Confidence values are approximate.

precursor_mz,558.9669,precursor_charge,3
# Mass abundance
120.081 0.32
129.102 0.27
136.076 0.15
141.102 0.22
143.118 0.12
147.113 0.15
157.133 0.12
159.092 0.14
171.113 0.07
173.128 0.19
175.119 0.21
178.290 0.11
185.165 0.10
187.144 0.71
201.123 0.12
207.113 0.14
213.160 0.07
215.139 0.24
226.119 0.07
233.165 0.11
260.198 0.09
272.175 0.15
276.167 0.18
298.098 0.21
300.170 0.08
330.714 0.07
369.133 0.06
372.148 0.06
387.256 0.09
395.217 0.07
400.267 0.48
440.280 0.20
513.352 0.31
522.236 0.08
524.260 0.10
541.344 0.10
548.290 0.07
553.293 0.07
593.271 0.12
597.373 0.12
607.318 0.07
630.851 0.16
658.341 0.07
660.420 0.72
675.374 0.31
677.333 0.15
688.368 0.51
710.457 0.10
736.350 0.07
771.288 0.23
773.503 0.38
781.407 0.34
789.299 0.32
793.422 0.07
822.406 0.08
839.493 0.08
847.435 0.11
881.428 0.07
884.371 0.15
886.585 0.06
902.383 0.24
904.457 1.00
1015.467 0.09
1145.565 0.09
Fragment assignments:
175.119,y1
400.267,y3
513.352,y4
660.420,y5
330.714,y5++
773.503,y6
387.256,y6++
886.585,y7
298.098,b2
369.133,b3
789.299,b7
902.383,b8
1015.467,b9
771.288,b7-H2O
884.371,b8-H2O
553.293,precursor-NH3+++
120.081,imm. F
Best match: C[Carbamidomethyl]HAFDGTILFLPKR
Confidence: confident
Mods: carbamidomethylation on C1 | Calculated monoisotopic mass: 1673.8712 Da | Precursor mass error: +4.6 ppm | Matched intensity: 34% | Source protein: Piwi-like protein 1 (Piwil1, Q9JMB7) | Species: Mus musculus | Neutral mass: 1673.879 Da | Order not shown by the fragments: C1-H2, F4-T7, P12-K13
Apparently also in the isolation window: TLGGLEMELR, charge 2, m/z 559.80; its peaks: b2 215.139, y4 548.290, y5 677.333, y7 847.435, y8 904.457

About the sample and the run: The sample comes from Mus musculus. Recorded for this sample: material: chromatoid body from testis; genotype: Smg6 germ-cell conditional knockout (Ngn3-Cre); extract: DDX4 immunoprecipitation (chromatoid body isolation). The sample was digested using trypsin. Acquired on LTQ Orbitrap Elite with HCD.